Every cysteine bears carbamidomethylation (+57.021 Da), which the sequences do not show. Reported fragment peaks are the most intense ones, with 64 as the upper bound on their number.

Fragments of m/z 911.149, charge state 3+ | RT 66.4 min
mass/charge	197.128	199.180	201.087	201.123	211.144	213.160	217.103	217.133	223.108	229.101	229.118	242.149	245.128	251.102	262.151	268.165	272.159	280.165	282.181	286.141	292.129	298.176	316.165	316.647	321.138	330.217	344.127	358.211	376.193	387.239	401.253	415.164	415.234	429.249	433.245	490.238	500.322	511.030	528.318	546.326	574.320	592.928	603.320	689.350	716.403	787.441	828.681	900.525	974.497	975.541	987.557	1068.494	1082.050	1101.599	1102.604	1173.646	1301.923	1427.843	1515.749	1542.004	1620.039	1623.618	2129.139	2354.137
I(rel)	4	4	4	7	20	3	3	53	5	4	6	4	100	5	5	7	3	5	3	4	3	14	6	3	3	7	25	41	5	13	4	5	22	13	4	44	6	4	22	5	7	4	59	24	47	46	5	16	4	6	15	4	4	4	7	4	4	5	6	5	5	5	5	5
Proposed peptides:
1) VAPFIPLSYLDPMDANSLALINNSR	0.90
Mods: none | Formula: C123H195N31O37S | Bonds covered: 13 of 24 | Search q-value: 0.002
Ions assigned: 201.123 (internal LS) | 211.144 (internal IP) | 217.133 (internal PF-CO) | 223.108 (internal SY-CO) | 229.101 (internal PM) | 229.118 (internal LD) | 245.128 (internal PF) | 251.102 (internal SY) | 262.151 (y_2) | 268.165 (b_3) | 272.159 (internal SLA) | 280.165 (internal PLS-H2O) | 298.176 (internal PLS) | 316.165 (internal APF) | 344.127 (internal DPM) | 358.211 (internal PFI) | 376.193 (y_3) | 387.239 (a_4) | 415.164 (internal PMDA) | 415.234 (b_4) | 429.249 (internal APFI) | 490.238 (y_4) | 500.322 (a_5) | 528.318 (b_5) | 574.320 (internal PLSYL) | 603.320 (y_5) | 689.350 (internal PLSYLD) | 716.403 (y_6) | 787.441 (y_7) | 900.525 (y_8) | 987.557 (y_9) | 1101.599 (y_10) | 1515.749 (y_14)

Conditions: Proteins were cut into peptides with trypsin. Setup: Q Exactive, HCD.